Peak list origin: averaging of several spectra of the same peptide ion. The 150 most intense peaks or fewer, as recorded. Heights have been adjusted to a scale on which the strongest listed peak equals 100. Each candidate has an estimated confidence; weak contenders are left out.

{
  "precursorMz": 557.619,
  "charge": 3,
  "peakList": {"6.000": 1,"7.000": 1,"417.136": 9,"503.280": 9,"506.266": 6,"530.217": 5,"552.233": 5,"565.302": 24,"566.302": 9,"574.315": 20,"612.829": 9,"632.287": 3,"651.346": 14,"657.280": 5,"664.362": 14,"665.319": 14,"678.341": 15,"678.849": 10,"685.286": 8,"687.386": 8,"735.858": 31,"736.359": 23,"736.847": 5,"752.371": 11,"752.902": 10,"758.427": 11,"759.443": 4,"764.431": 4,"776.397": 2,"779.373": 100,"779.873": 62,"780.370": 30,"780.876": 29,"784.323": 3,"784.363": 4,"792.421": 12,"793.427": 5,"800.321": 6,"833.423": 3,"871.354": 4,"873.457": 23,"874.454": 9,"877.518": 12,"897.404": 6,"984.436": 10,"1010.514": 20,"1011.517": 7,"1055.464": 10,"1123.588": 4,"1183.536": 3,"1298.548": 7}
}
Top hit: ISDMTLHDAIAQDIK
Confidence in the match: high, 99%
Lower-ranked matches: none
Modified residues: none
Explained intensity: 67%
Peak labels:
y14^2+	779.373
y14^2+ 13C	779.873
y13^2+	735.858
y14^2+ 13C2	780.370
y14^2+ 13C3	780.876
y8	873.457
y13^2+ 13C	736.359
y9	1010.514
y5	574.315
y12^2+	678.341
y7	758.427
b9	984.436
y12^2+ 13C	678.849
y4	503.280
y11^2+	612.829
y8 13C	874.454
y6	687.386
y9 13C	1011.517
b5-18	530.217
y10	1123.588
y7 13C	759.443

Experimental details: The sample was sourced from Zea mays. MS/MS fragmentation: CID.